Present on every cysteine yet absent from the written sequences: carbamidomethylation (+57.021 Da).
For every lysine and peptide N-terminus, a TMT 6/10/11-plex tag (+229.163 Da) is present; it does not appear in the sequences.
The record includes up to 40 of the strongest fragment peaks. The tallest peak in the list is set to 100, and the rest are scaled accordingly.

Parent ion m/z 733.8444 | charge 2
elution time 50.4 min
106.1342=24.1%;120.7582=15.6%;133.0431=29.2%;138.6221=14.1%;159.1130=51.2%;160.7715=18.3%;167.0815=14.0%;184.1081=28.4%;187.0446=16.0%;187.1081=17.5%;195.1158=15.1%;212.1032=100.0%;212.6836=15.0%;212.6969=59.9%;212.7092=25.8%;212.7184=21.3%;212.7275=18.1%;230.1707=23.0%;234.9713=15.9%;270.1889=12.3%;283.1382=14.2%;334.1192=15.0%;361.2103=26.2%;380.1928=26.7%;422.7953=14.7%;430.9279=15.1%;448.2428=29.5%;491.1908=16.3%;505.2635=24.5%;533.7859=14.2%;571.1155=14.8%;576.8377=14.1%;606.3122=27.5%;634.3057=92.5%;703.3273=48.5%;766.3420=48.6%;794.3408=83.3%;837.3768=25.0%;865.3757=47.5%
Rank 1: MSGECAPNVSVS (0.99)
Mods: only the fixed ones; Elemental formula: C56[13C]4H100N15[15N]O22S2; Theoretical neutral mass: 1465.6744 Da; Error: -0.1 ppm; Intensity explained: 43%; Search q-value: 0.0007; From protein: Keratin, type II cytoskeletal 1 (KRT1, P04264); Location: 493-504; Organism: Homo sapiens
Identified fragments:
ion	m/z
b1	361.2103
b2	448.2428
b3	505.2635
b4	634.3057
b5	794.3408
b6	865.3757
y2-H2O	187.1081
a4	606.3122
a5	766.3420
a6	837.3768
int APN	283.1382
imm C(cam)	133.0431
intact tag	230.1707

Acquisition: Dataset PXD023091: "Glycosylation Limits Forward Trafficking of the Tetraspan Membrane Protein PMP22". The sample was taken from Homo sapiens. The sample: strain: HEK293; material: cell lysate; treatment: anti-myc co-immunoprecipitation (PMP22 bait); extract: anti-myc immunoprecipitate; method: TMT 6-plex, MudPIT LC-MS/MS. The protein sample was treated with trypsin for digestion. Dissociation method: HCD.